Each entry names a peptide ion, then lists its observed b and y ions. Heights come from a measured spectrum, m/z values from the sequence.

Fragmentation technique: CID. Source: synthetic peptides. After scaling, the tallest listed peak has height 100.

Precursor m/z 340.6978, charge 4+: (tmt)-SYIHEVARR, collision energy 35
175.119:13(y(1))  201.632:2(y(3)++)  210.794:2(y(5)+++)  251.166:10(y(4)++)  256.481:53(y(6)+++)
294.175:7(y(7)+++)  315.688:43(y(5)++)  317.202:8(b(1))  331.220:11(y(2))  348.530:1(y(8)+++)
365.708:11(b(4)++)  384.217:100(y(6)++)  395.891:13(b(8)+++)  402.257:14(y(3))  430.229:5(b(5)++)
440.759:11(y(7)++)  479.763:3(b(6)++)  480.266:52(b(2))  501.326:4(y(4))  522.291:1(y(8)++)
593.350:22(b(3))

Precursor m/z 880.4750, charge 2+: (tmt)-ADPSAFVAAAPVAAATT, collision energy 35
416.234:9(b(2))  434.225:2(y(5))  630.346:35(y(7))  671.356:6(b(5))  701.383:53(y(8))
772.420:12(y(9))  818.425:6(b(6))  843.457:11(y(10))  917.493:20(b(7))  942.525:4(y(11))
988.530:19(b(8))  1059.567:87(b(9))  1089.594:4(y(12))  1130.604:100(b(10))  1326.725:12(b(12))
1344.716:1(y(15))  1397.763:7(b(13))  1468.800:6(b(14))  1539.837:3(b(15))

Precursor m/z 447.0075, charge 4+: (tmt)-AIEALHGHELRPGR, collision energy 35
175.119:2(y(1))  299.693:100(y(5)++)  301.207:6(b(1))  329.193:8(y(3))  353.525:51(y(9)+++)
391.220:4(y(10)+++)  396.551:2(b(9)+++)  414.291:3(b(2))  414.899:21(y(11)+++)  432.744:25(y(7)++)
434.245:5(b(10)+++)  461.254:44(y(8)++)  485.294:1(y(4))  486.279:5(b(11)+++)  495.608:2(y(13)+++)
529.784:68(y(9)++)  537.637:2(b(13)+++)  543.334:23(b(3))  586.326:8(y(10)++)  594.322:68(b(9)++)
598.378:2(y(5))  614.371:26(b(4))  621.844:4(y(11)++)  727.455:23(b(5))  728.915:9(b(11)++)
864.514:1(b(6))  921.536:1(b(7))

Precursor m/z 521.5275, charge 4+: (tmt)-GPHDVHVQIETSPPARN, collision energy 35
229.130:3(y(4)++)  277.656:100(y(5)++)  318.669:1(b(4)++)  321.172:9(y(6)++)  360.199:3(y(3))
367.200:5(b(8)+++)  368.203:3(b(5)++)  371.696:4(y(7)++)  436.732:4(b(6)++)  447.909:64(b(10)+++)
457.252:59(y(4))  481.591:37(b(11)+++)  486.267:4(b(7)++)  492.759:8(y(9)++)  510.602:13(b(12)+++)
542.953:4(b(13)+++)  550.296:10(b(8)++)  554.305:85(y(5))  606.838:14(b(9)++)  636.330:4(b(4))
641.337:10(y(6))  651.016:4(b(16)+++)  671.359:38(b(10)++)  721.883:28(b(11)++)  735.399:1(b(5))
742.384:15(y(7))  765.399:64(b(12)++)

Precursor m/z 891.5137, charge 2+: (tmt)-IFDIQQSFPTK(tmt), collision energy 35
343.254:11(b(1))  376.276:14(y(1))  477.323:4(y(2))  490.323:10(b(2))  574.376:79(y(3))
605.350:100(b(3))  718.434:25(b(4))  720.390:2(y(10)++)  721.445:28(y(4))  808.477:33(y(5))
846.492:29(b(5))  936.535:16(y(6))  974.551:27(b(6))  1061.583:24(b(7))  1064.594:23(y(7))
1177.678:66(y(8))  1208.651:30(b(8))  1292.705:14(y(9))  1305.704:1(b(9))  1406.752:6(b(10))
1439.773:27(y(10))

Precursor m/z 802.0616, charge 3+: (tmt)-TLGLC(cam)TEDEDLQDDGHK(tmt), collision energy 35
257.171:11(y(2)++)  285.682:19(y(3)++)  331.218:15(b(1))  343.195:26(y(4)++)  376.276:92(y(1))
400.709:23(y(5)++)  444.302:14(b(2))  464.738:14(y(6)++)  501.323:22(b(3))  513.335:33(y(2))
521.280:87(y(7)++)  570.356:100(y(3))  578.793:27(y(8)++)  614.407:55(b(4))  643.315:39(y(9)++)
685.383:58(y(4))  700.828:26(y(10)++)  765.349:12(y(11)++)  774.438:48(b(5))  815.873:2(y(12)++)
875.486:23(b(6))  895.889:6(y(13)++)  928.469:41(y(6))  952.431:4(y(14)++)  980.941:18(y(15)++)
1004.528:43(b(7))  1014.955:33(b(16)++)  1037.483:18(y(16)++)  1041.553:13(y(7))  1119.555:46(b(8))
1156.580:9(y(8))  1248.598:28(b(9))  1285.622:2(y(9))  1363.625:81(b(10))  1400.649:4(y(10))
1476.709:26(b(11))  1604.768:13(b(12))  1719.794:13(b(13))  1834.821:18(b(14))  1891.843:9(b(15))

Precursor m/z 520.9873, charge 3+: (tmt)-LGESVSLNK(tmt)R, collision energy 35
175.119:11(y(1))  266.692:5(y(2)++)  323.714:5(y(3)++)  343.254:15(b(1))  380.256:10(y(4)++)
400.276:8(b(2))  423.772:11(y(5)++)  473.306:13(y(6)++)  529.318:40(b(3))  532.377:2(y(2))
581.343:5(y(8)++)  609.854:100(y(9)++)  616.350:37(b(4))  646.420:5(y(3))  693.922:69(b(9)++)
715.419:24(b(5))  759.504:3(y(4))  802.451:21(b(6))  846.536:8(y(5))  915.535:3(b(7))
1029.578:3(b(8))  1032.636:2(y(7))

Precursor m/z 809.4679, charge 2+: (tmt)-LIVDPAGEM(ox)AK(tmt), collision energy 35
343.254:6(b(1))  376.276:3(y(1))  447.313:2(y(2))  456.338:12(b(2))  555.407:9(b(3))
594.348:2(y(3))  670.434:100(b(4))  780.412:3(y(5))  838.524:2(b(6))  948.502:65(y(7))
1024.588:3(b(8))  1063.529:6(y(8))  1162.598:6(y(9))  1275.682:5(y(10))

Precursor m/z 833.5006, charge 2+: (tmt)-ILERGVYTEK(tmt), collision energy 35
343.254:34(b(1))  376.276:77(y(1))  449.290:2(b(6)++)  456.338:31(b(2))  463.263:1(y(6)++)
505.318:29(y(2))  530.821:4(b(7)++)  541.314:100(y(7)++)  581.345:3(b(8)++)  585.381:30(b(3))
605.835:8(y(8)++)  606.366:35(y(3))  645.866:32(b(9)++)  741.482:46(b(4))  769.429:53(y(4))
798.503:25(b(5))  868.498:7(y(5))  897.572:11(b(6))  925.519:73(y(6))  1060.635:16(b(7))
1081.620:36(y(7))  1161.683:27(b(8))  1210.663:4(y(8))  1290.725:90(b(9))  1323.747:28(y(9))

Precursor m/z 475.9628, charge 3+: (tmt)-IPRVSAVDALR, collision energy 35
175.119:12(y(1))  237.637:1(y(4)++)  288.203:1(y(2))  298.708:12(b(3)++)  343.254:9(b(1))
359.240:52(y(3))  391.758:1(b(5)++)  427.276:4(b(6)++)  534.324:100(b(8)++)  542.317:8(y(10)++)
569.843:39(b(9)++)  573.336:7(y(5))  626.385:25(b(10)++)  644.373:5(y(6))  731.405:6(y(7))
830.473:4(y(8))  1138.678:3(b(9))